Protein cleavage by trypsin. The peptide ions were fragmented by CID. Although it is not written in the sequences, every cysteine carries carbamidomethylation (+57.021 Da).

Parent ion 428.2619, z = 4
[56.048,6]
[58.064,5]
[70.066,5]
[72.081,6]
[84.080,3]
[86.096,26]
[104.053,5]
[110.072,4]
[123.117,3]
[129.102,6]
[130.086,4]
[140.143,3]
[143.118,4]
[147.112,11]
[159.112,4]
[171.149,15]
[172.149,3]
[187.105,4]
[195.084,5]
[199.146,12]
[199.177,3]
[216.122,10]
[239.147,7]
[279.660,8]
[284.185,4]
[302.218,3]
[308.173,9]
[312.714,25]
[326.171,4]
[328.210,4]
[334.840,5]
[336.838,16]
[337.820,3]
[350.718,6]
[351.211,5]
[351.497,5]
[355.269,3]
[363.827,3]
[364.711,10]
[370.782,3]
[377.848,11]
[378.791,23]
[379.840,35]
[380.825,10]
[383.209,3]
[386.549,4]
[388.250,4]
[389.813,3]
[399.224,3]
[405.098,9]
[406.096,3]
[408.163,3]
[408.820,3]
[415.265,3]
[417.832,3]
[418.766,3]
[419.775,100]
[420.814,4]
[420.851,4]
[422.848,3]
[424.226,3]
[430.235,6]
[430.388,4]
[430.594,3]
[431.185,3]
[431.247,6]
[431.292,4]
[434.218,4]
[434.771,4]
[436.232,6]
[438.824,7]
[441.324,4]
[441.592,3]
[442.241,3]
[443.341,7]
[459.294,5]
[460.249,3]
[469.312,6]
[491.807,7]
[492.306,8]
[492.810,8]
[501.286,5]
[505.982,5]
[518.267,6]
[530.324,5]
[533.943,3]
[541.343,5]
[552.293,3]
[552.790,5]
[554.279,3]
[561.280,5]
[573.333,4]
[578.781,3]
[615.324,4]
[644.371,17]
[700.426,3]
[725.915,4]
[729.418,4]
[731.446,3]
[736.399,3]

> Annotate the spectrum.
147.112 y1; 159.112 y3++; 388.250 y4; 459.294 y5; 530.324 y6; 700.426 y8; 350.718 y8++; 491.807 y11++; 328.210 y11+++; 430.594 y14+++; 505.982 y16+++; 195.084 b2; 308.173 b3; 279.660 b5++; 615.324 b6; 364.711 b7++; 441.592 b14+++; 725.915 b16++; 129.102 y1-H2O; 130.086 y1-NH3; 434.771 y10-NH3++; 70.066 immonium P; 84.080 immonium K-NH3; 86.096 immonium L/I; 110.072 immonium H; 492.306 y11++ isotope; 492.810 y11++ 2nd isotope

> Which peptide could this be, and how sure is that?
GHILHGLPGKGLAAAGLK [secure, 99%]

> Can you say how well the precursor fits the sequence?
The computed m/z is 428.2598; the error is therefore +4.9 ppm.